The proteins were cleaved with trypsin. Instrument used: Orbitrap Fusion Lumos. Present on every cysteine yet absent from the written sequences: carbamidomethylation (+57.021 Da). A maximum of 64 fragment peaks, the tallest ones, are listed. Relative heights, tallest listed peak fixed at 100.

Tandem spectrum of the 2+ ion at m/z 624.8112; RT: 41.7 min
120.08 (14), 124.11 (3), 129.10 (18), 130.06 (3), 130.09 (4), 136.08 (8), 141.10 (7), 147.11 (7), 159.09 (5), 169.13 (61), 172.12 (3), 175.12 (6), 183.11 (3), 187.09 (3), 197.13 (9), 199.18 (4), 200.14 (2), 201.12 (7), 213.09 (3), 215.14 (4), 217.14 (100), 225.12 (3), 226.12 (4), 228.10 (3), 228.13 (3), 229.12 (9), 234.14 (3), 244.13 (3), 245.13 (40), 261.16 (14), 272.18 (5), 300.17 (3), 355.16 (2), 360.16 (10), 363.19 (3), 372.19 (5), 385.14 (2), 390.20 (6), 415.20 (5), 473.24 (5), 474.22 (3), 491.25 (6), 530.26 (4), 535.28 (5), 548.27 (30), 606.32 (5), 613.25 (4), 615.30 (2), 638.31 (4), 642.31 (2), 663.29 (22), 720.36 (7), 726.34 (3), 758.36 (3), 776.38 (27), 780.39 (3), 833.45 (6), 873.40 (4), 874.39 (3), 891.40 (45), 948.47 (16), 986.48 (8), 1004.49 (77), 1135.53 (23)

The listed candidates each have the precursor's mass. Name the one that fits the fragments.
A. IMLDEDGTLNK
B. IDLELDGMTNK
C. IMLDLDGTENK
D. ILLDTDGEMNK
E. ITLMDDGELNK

Option C, IMLDLDGTENK. Matching the b and y ions to the spectrum gives 8 for A, 4 for B, 12 for C, 3 for D and 4 for E.

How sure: high
Runners-up: LMLDLDGTENK - very low
Assignments under the best match: 147.11: y(1); 261.16: y(2); 390.20: y(3); 491.25: y(4); 548.27: y(5); 663.29: y(6); 776.38: y(7); 891.40: y(8); 1004.49: y(9); 1135.53: y(10); 245.13: b(2); 473.24: b(4); 129.10: y(1)-H2O; 130.09: y(1)-NH3; 244.13: y(2)-NH3; 372.19: y(3)-H2O; 474.22: y(4)-NH3; 530.26: y(5)-H2O; 873.40: y(8)-H2O; 874.39: y(8)-NH3; 986.48: y(9)-H2O; 217.14: a(2); 201.12: internal-LD-CO; 229.12: internal-LD; 360.16: internal-MLD